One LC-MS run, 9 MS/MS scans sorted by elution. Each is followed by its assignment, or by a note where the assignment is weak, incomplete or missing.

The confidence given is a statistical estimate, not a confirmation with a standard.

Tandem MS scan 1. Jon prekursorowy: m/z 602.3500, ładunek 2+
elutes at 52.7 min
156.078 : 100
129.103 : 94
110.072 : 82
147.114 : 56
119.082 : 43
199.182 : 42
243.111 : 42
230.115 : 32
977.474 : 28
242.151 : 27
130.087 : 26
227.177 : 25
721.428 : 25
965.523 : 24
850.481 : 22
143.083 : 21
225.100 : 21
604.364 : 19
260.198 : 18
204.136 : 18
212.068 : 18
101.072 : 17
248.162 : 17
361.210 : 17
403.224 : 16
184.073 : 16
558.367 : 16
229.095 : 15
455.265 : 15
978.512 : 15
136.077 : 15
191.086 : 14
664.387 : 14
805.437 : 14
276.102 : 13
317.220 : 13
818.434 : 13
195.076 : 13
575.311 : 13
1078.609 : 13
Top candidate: ILTAHQLALSH
Chance of being right: 99%
Monoisotopic mass: 1202.6772 Da
Matched intensity: 35%
Protein match: Cytochrome b-c1 complex subunit 7, mitochondrial (QCR7, Q5ABS1)
Observed mass: 1202.685 Da
Interpreted peaks:
156.078 : 100 <y1>
129.103 : 94 <n/a>
110.072 : 82 <imm. H>
147.114 : 56 <n/a>
119.082 : 43 <n/a>
199.182 : 42 <a2>
243.111 : 42 <y2>
230.115 : 32 <n/a>
977.474 : 28 <n/a>
242.151 : 27 <n/a>
130.087 : 26 <n/a>
227.177 : 25 <b2>
721.428 : 25 <n/a>
965.523 : 24 <n/a>
850.481 : 22 <n/a>
143.083 : 21 <n/a>
225.100 : 21 <y2-H2O>
604.364 : 19 <n/a>
260.198 : 18 <n/a>
204.136 : 18 <n/a>
212.068 : 18 <n/a>
101.072 : 17 <imm. Q>
248.162 : 17 <n/a>
361.210 : 17 <n/a>
403.224 : 16 <y7^2>
184.073 : 16 <n/a>
558.367 : 16 <n/a>
229.095 : 15 <n/a>
455.265 : 15 <n/a>
978.512 : 15 <n/a>
136.077 : 15 <n/a>
191.086 : 14 <n/a>
664.387 : 14 <b6>
805.437 : 14 <y7>
276.102 : 13 <n/a>
317.220 : 13 <n/a>
818.434 : 13 <n/a>
195.076 : 13 <n/a>
575.311 : 13 <n/a>
1078.609 : 13 <n/a>

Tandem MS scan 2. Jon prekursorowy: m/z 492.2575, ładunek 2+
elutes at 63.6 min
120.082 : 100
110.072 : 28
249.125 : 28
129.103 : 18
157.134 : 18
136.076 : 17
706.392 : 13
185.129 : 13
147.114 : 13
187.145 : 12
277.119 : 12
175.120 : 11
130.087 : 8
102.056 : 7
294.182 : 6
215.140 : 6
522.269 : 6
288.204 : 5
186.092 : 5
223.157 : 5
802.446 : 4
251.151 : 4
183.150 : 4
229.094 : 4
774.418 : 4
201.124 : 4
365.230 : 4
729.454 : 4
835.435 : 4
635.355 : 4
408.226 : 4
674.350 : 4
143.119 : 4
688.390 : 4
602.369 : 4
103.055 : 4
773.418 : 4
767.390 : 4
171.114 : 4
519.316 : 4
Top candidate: FEALNNFK at M+1
Chance of being right: 99%
Monoisotopic mass: 981.4920 Da
Matched intensity: 63%
Protein match: MINDY deubiquitinase domain-containing protein (CAALFM_C208620WA, A0A1D8PIB7)
Observed mass: 982.500 Da (M+1 peak)
Interpreted peaks:
120.082 : 100 <imm. F>
110.072 : 28 <n/a>
249.125 : 28 <a2>
129.103 : 18 <y1-H2O>
157.134 : 18 <internal AL-CO>
136.076 : 17 <n/a>
706.392 : 13 <y6>
185.129 : 13 <internal AL>
147.114 : 13 <y1>
187.145 : 12 <n/a>
277.119 : 12 <b2>
175.120 : 11 <n/a>
130.087 : 8 <y1-NH3>
102.056 : 7 <imm. E>
294.182 : 6 <y2>
215.140 : 6 <n/a>
522.269 : 6 <y4>
288.204 : 5 <n/a>
186.092 : 5 <n/a>
223.157 : 5 <n/a>
802.446 : 4 <n/a>
251.151 : 4 <n/a>
183.150 : 4 <n/a>
229.094 : 4 <internal NN>
774.418 : 4 <n/a>
201.124 : 4 <n/a>
365.230 : 4 <n/a>
729.454 : 4 <n/a>
835.435 : 4 <y7>
635.355 : 4 <y5>
408.226 : 4 <y3>
674.350 : 4 <n/a>
143.119 : 4 <n/a>
688.390 : 4 <n/a>
602.369 : 4 <n/a>
103.055 : 4 <n/a>
773.418 : 4 <n/a>
767.390 : 4 <n/a>
171.114 : 4 <n/a>
519.316 : 4 <n/a>

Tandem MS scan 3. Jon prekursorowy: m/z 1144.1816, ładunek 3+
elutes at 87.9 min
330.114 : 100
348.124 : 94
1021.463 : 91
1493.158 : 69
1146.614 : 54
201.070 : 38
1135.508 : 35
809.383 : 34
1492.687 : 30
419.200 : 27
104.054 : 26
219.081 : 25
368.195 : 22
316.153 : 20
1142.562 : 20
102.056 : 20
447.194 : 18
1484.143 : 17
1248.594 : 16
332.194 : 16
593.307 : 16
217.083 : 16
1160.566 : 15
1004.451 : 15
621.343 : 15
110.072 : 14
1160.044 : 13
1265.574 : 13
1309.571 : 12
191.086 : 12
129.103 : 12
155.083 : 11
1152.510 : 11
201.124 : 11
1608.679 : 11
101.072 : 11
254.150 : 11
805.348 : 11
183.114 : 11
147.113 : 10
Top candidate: MSEVPGVNPYEHEEINNDQLNPDSENFNAK
Chance of being right: 90%
Monoisotopic mass: 3429.5055 Da
Matched intensity: 72%
Protein match: Pleiotropic ABC efflux transporter of multiple drugs CDR1 (CDR1, Q5ANA3)
Observed mass: 3429.523 Da
Interpreted peaks:
330.114 : 100 <b3-H2O>
348.124 : 94 <b3>
1021.463 : 91 <y9>
1493.158 : 69 <n/a>
1146.614 : 54 <n/a>
201.070 : 38 <b2-H2O>
1135.508 : 35 <y10>
809.383 : 34 <y7>
1492.687 : 30 <y26^2>
419.200 : 27 <a4>
104.054 : 26 <imm. M>
219.081 : 25 <b2>
368.195 : 22 <internal PGVN>
316.153 : 20 <internal SEV>
1142.562 : 20 <n/a>
102.056 : 20 <imm. E>
447.194 : 18 <b4>
1484.143 : 17 <n/a>
1248.594 : 16 <y11>
332.194 : 16 <y3>
593.307 : 16 <y5>
217.083 : 16 <internal SE>
1160.566 : 15 <n/a>
1004.451 : 15 <n/a>
621.343 : 15 <n/a>
110.072 : 14 <imm. H>
1160.044 : 13 <n/a>
1265.574 : 13 <n/a>
1309.571 : 12 <n/a>
191.086 : 12 <a2>
129.103 : 12 <y1-H2O>
155.083 : 11 <internal PG>
1152.510 : 11 <n/a>
201.124 : 11 <y2-NH3>
1608.679 : 11 <n/a>
101.072 : 11 <imm. Q>
254.150 : 11 <internal VPG>
805.348 : 11 <n/a>
183.114 : 11 <n/a>
147.113 : 10 <y1>

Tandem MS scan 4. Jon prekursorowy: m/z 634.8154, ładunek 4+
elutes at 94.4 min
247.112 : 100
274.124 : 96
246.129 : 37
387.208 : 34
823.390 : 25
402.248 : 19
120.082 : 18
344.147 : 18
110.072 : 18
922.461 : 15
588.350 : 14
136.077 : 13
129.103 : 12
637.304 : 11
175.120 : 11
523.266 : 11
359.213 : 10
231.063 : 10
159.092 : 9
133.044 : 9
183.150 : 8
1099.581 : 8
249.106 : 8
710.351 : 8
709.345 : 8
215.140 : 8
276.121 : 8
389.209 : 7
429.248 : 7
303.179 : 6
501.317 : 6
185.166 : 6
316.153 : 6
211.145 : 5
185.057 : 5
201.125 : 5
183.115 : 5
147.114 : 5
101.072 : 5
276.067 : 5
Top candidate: C(cam)DWSHMLQLHKPLDGESVVQR at M+1
Chance of being right: 90%
Monoisotopic mass: 2534.2158 Da
Matched intensity: 18%
Protein match: Small ribosomal subunit protein mS23 (RSM25, Q5AQ57)
Observed mass: 2535.232 Da (M+1 peak)
Interpreted peaks:
247.112 : 100 <n/a>
274.124 : 96 <n/a>
246.129 : 37 <n/a>
387.208 : 34 <n/a>
823.390 : 25 <n/a>
402.248 : 19 <y3>
120.082 : 18 <n/a>
344.147 : 18 <n/a>
110.072 : 18 <imm. H>
922.461 : 15 <n/a>
588.350 : 14 <y5>
136.077 : 13 <n/a>
129.103 : 12 <n/a>
637.304 : 11 <n/a>
175.120 : 11 <y1>
523.266 : 11 <n/a>
359.213 : 10 <n/a>
231.063 : 10 <n/a>
159.092 : 9 <imm. W>
133.044 : 9 <a1>
183.150 : 8 <n/a>
1099.581 : 8 <y10>
249.106 : 8 <n/a>
710.351 : 8 <n/a>
709.345 : 8 <n/a>
215.140 : 8 <n/a>
276.121 : 8 <n/a>
389.209 : 7 <n/a>
429.248 : 7 <n/a>
303.179 : 6 <y2>
501.317 : 6 <y4>
185.166 : 6 <n/a>
316.153 : 6 <n/a>
211.145 : 5 <n/a>
185.057 : 5 <n/a>
201.125 : 5 <n/a>
183.115 : 5 <n/a>
147.114 : 5 <n/a>
101.072 : 5 <imm. Q>
276.067 : 5 <b2>

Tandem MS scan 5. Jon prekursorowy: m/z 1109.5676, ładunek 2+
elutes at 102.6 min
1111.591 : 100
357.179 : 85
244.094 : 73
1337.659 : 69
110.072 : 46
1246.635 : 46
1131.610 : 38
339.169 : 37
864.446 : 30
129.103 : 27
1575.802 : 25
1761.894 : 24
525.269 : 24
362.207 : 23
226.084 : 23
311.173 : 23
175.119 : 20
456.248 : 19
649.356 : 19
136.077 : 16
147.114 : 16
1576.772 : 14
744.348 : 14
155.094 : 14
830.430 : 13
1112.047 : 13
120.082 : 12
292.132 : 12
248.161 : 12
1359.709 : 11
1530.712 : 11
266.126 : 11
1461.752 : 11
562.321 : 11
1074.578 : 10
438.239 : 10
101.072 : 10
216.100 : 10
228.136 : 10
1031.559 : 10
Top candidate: ENLVSVDTIDGPISQSSINTK at M+1
Chance of being right: 99%
Monoisotopic mass: 2216.1172 Da
Matched intensity: 59%
Protein match: Carboxymuconolactone decarboxylase-like domain-containing protein (CAALFM_C111890WA, Q5A3J2)
Observed mass: 2217.121 Da (M+1 peak)
Interpreted peaks:
1111.591 : 100 <n/a>
357.179 : 85 <b3>
244.094 : 73 <b2>
1337.659 : 69 <n/a>
110.072 : 46 <n/a>
1246.635 : 46 <y12>
1131.610 : 38 <y11>
339.169 : 37 <b3-H2O>
864.446 : 30 <y8>
129.103 : 27 <y1-H2O>
1575.802 : 25 <y15>
1761.894 : 24 <y17>
525.269 : 24 <b5-H2O>
362.207 : 23 <y3>
226.084 : 23 <b2-H2O>
311.173 : 23 <n/a>
175.119 : 20 <n/a>
456.248 : 19 <b4>
649.356 : 19 <y6>
136.077 : 16 <n/a>
147.114 : 16 <y1>
1576.772 : 14 <n/a>
744.348 : 14 <n/a>
155.094 : 14 <n/a>
830.430 : 13 <n/a>
1112.047 : 13 <n/a>
120.082 : 12 <n/a>
292.132 : 12 <n/a>
248.161 : 12 <y2>
1359.709 : 11 <y13>
1530.712 : 11 <n/a>
266.126 : 11 <n/a>
1461.752 : 11 <n/a>
562.321 : 11 <y5>
1074.578 : 10 <y10>
438.239 : 10 <b4-H2O>
101.072 : 10 <imm. Q>
216.100 : 10 <a2>
228.136 : 10 <internal NL>
1031.559 : 10 <n/a>

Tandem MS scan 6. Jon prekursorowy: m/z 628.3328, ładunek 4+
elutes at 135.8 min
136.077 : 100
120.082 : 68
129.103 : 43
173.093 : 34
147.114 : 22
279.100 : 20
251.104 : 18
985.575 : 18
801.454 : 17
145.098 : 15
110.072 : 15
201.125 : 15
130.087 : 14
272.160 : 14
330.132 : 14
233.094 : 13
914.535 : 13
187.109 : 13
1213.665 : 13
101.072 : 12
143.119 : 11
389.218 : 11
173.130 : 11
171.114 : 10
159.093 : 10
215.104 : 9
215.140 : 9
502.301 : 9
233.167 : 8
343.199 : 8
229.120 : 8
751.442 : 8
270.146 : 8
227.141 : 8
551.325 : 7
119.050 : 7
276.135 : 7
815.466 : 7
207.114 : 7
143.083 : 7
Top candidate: YDVDLFQSSLKPDIHTVSGLFK at M+1
Chance of being right: 60%
Observed mass: 2509.302 Da (M+1 peak)
Interpreted peaks:
136.077 : 100 <imm. Y>
120.082 : 68 <imm. F>
129.103 : 43 <y1-H2O>
173.093 : 34 <n/a>
147.114 : 22 <y1>
279.100 : 20 <b2>
251.104 : 18 <a2>
985.575 : 18 <n/a>
801.454 : 17 <n/a>
145.098 : 15 <n/a>
110.072 : 15 <imm. H>
201.125 : 15 <internal SL>
130.087 : 14 <y1-NH3>
272.160 : 14 <n/a>
330.132 : 14 <internal DVD>
233.094 : 13 <n/a>
914.535 : 13 <n/a>
187.109 : 13 <internal VS>
1213.665 : 13 <y11>
101.072 : 12 <imm. Q>
143.119 : 11 <internal GL-CO>
389.218 : 11 <n/a>
173.130 : 11 <internal SL-CO>
171.114 : 10 <internal GL>
159.093 : 10 <n/a>
215.104 : 9 <internal DV>
215.140 : 9 <n/a>
502.301 : 9 <n/a>
233.167 : 8 <n/a>
343.199 : 8 <n/a>
229.120 : 8 <internal DL>
751.442 : 8 <y7>
270.146 : 8 <n/a>
227.141 : 8 <n/a>
551.325 : 7 <y5>
119.050 : 7 <n/a>
276.135 : 7 <internal FQ>
815.466 : 7 <n/a>
207.114 : 7 <n/a>
143.083 : 7 <n/a>

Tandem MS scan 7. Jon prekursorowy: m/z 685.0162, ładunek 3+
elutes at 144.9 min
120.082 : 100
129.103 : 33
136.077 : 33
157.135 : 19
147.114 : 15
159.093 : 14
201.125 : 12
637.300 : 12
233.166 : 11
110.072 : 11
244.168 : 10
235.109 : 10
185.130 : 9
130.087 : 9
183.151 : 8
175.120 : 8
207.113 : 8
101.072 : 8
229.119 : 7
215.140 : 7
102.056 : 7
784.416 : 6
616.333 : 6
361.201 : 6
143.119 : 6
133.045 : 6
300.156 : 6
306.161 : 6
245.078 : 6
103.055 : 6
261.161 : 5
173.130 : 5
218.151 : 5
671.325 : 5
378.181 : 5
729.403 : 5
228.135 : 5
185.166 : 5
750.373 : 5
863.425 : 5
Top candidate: DAKPC(cam)VIFFDELDSVAPK at M+2
Chance of being right: 90%
Monoisotopic mass: 2050.0081 Da
Matched intensity: 45%
Protein match: Peroxisomal ATPase PEX6 (PEX6, Q59ZE6)
Observed mass: 2052.027 Da (M+2 peak)
Interpreted peaks:
120.082 : 100 <imm. F>
129.103 : 33 <y1-H2O>
136.077 : 33 <n/a>
157.135 : 19 <n/a>
147.114 : 15 <y1>
159.093 : 14 <n/a>
201.125 : 12 <n/a>
637.300 : 12 <n/a>
233.166 : 11 <n/a>
110.072 : 11 <n/a>
244.168 : 10 <y2>
235.109 : 10 <n/a>
185.130 : 9 <n/a>
130.087 : 9 <y1-NH3>
183.151 : 8 <n/a>
175.120 : 8 <n/a>
207.113 : 8 <n/a>
101.072 : 8 <n/a>
229.119 : 7 <n/a>
215.140 : 7 <n/a>
102.056 : 7 <imm. E>
784.416 : 6 <b7>
616.333 : 6 <y6>
361.201 : 6 <n/a>
143.119 : 6 <n/a>
133.045 : 6 <imm. C(cam)>
300.156 : 6 <y6-NH3^2>
306.161 : 6 <n/a>
245.078 : 6 <n/a>
103.055 : 6 <n/a>
261.161 : 5 <n/a>
173.130 : 5 <n/a>
218.151 : 5 <n/a>
671.325 : 5 <b6>
378.181 : 5 <n/a>
729.403 : 5 <n/a>
228.135 : 5 <n/a>
185.166 : 5 <n/a>
750.373 : 5 <n/a>
863.425 : 5 <n/a>

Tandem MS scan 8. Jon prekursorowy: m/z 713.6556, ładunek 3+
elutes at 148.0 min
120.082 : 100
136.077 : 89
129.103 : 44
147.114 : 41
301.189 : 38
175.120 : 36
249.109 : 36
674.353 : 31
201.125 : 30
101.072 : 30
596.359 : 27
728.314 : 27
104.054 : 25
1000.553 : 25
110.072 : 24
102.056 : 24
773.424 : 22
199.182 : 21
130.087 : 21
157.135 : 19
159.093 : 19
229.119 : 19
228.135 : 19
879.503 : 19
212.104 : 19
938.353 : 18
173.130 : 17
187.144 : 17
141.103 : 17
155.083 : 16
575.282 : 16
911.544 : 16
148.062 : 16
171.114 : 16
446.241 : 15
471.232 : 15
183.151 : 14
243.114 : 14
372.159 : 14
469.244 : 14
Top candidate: QAFDDAVADLETLSEDSYK with a sodium ion in place of a proton (+21.982 Da) (unlocalised)
Chance of being right: 40%
Observed mass: 2137.945 Da
Interpreted peaks:
120.082 : 100 <imm. F>
136.077 : 89 <imm. Y>
129.103 : 44 <y1-H2O>
147.114 : 41 <y1>
301.189 : 38 <n/a>
175.120 : 36 <n/a>
249.109 : 36 <n/a>
674.353 : 31 <n/a>
201.125 : 30 <n/a>
101.072 : 30 <a1>
596.359 : 27 <n/a>
728.314 : 27 <y6>
104.054 : 25 <n/a>
1000.553 : 25 <n/a>
110.072 : 24 <n/a>
102.056 : 24 <imm. E>
773.424 : 22 <n/a>
199.182 : 21 <n/a>
130.087 : 21 <y1-NH3>
157.135 : 19 <n/a>
159.093 : 19 <n/a>
229.119 : 19 <n/a>
228.135 : 19 <n/a>
879.503 : 19 <n/a>
212.104 : 19 <n/a>
938.353 : 18 <b9-NH3>
173.130 : 17 <n/a>
187.144 : 17 <n/a>
141.103 : 17 <n/a>
155.083 : 16 <n/a>
575.282 : 16 <n/a>
911.544 : 16 <n/a>
148.062 : 16 <n/a>
171.114 : 16 <n/a>
446.241 : 15 <n/a>
471.232 : 15 <n/a>
183.151 : 14 <n/a>
243.114 : 14 <n/a>
372.159 : 14 <n/a>
469.244 : 14 <n/a>

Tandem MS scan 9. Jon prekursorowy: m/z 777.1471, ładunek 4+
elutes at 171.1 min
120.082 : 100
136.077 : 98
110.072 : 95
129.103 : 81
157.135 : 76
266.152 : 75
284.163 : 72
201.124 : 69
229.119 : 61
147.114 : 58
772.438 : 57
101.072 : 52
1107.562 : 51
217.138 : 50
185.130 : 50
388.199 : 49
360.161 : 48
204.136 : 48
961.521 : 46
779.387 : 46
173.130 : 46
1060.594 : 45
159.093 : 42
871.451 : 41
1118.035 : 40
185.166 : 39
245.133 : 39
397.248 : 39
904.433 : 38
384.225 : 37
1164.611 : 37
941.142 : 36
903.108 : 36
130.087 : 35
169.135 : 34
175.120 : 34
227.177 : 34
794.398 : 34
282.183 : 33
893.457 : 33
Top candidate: none found
Observed mass: 3104.559 Da

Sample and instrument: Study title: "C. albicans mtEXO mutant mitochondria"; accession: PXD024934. The sample material stems from Candida albicans. Recorded for this sample: material: isolated mitochondria; extract: FASP trypsin digest. Enzyme: trypsin. The instrument was LTQ Orbitrap Elite, and the fragmentation method was HCD.